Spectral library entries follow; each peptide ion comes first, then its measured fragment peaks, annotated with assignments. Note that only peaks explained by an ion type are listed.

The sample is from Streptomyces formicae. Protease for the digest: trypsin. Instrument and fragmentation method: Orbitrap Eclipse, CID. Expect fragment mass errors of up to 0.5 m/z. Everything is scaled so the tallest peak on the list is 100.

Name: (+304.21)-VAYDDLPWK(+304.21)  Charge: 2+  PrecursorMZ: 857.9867
376.3 5 a1
404.2 17 b1
451.3 28 y1
475.4 7 b2
638.3 5 b3
734.5 100 y3
735.7 6 y3 isotope
753.4 30 b4
754.4 4 b4 isotope
847.5 48 y4
848.9 21 parent-H2O++
868.4 63 b5
962.6 25 y5
981.5 67 b6
982.5 7 b6 isotope
1077.6 10 y6
1240.6 13 y7
1264.6 13 b8
1311.6 34 y8
Confidence: confident, 99%

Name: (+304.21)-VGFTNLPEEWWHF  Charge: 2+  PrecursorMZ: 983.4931
303.2 11 y2
404.3 12 b1
489.3 12 y3
608.3 7 b3
675.3 10 y4
709.5 7 b4
804.4 10 y5
823.5 26 b5
901.0 79 b12++
908.6 11 a6
936.6 100 b6
937.6 11 b6 isotope
1030.4 44 y7
1033.5 6 b7
1143.5 7 y8
1162.7 17 b8
1257.7 11 y9
1291.7 49 b9
1292.7 6 b9 isotope
1358.6 9 y10
1477.8 49 b10
1478.8 6 b10 isotope
1562.6 23 y12
1635.8 6 a11
1646.8 5 b11-NH3
1663.8 75 b11
1664.8 18 b11 isotope
Confidence: confident, 99%